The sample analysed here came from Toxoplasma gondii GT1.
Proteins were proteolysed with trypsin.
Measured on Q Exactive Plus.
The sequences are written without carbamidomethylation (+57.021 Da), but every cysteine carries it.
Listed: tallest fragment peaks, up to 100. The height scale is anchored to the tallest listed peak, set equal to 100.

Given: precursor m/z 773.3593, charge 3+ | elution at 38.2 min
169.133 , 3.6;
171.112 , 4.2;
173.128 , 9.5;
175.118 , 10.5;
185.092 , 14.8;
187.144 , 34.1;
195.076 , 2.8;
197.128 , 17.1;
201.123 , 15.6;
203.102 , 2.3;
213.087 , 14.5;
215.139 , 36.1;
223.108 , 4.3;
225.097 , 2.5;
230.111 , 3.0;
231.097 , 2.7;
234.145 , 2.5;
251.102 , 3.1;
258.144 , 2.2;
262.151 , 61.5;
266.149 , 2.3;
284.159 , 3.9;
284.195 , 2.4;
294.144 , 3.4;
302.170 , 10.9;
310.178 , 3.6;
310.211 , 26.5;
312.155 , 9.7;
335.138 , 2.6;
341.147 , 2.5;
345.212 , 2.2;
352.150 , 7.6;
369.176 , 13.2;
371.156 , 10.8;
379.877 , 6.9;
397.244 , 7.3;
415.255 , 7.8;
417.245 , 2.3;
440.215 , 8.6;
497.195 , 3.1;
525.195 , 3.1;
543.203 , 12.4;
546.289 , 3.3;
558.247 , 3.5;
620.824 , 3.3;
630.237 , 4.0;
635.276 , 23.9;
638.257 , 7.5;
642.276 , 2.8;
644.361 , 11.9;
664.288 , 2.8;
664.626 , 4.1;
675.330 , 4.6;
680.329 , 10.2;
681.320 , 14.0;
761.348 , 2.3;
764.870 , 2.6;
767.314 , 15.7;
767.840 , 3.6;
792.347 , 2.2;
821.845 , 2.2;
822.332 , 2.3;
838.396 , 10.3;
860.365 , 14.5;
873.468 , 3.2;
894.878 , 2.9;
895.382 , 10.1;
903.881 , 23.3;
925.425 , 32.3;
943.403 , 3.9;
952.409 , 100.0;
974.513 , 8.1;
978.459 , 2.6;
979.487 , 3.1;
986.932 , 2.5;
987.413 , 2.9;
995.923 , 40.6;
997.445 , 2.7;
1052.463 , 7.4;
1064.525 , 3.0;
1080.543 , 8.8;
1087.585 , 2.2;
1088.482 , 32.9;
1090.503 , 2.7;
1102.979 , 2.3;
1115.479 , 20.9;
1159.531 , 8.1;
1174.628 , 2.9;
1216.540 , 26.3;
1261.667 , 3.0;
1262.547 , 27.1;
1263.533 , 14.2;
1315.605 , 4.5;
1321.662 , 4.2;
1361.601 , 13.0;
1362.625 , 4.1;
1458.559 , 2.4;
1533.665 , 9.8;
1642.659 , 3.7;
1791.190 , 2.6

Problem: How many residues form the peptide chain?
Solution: 21 residues long.

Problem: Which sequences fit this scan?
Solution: LTISPSGEGDVFYGKECTDSR
Match probability: 0.99
Runners-up: none in contention

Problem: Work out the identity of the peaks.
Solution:
175.118 → y1
262.151 → y2
638.257 → y5
895.382 → y7
952.409 → y8
1115.479 → y9
558.247 → y9²⁺
1262.547 → y10
1361.601 → y11
681.320 → y11²⁺
1533.665 → y13
860.365 → y15²⁺
903.881 → y16²⁺
995.923 → y18²⁺
664.288 → y18³⁺
1052.463 → y19²⁺
1102.979 → y20²⁺
215.139 → b2
415.255 → b4
894.878 → y16-H2O²⁺
943.403 → y17-H2O²⁺
986.932 → y18-H2O²⁺
987.413 → y18-NH3²⁺
197.128 → b2-H2O
310.211 → b3-H2O
397.244 → b4-H2O
187.144 → a2
173.128 → internal IS-CO
185.092 → internal SP
201.123 → internal IS
258.144 → internal KE
284.159 → internal TIS-H2O
302.170 → internal TIS
371.156 → internal PSGE
543.203 → internal PSGEGD
664.626 → y18³⁺ M+1
Probable second peptide in the scan: ETVGAYSYEELER/2 at m/z 773.36, with b2 231.097, y3 417.245, y4 546.289, y5 675.330, y6 838.396, y7 925.425, y8 1088.482, y9 1159.531, y10 1216.540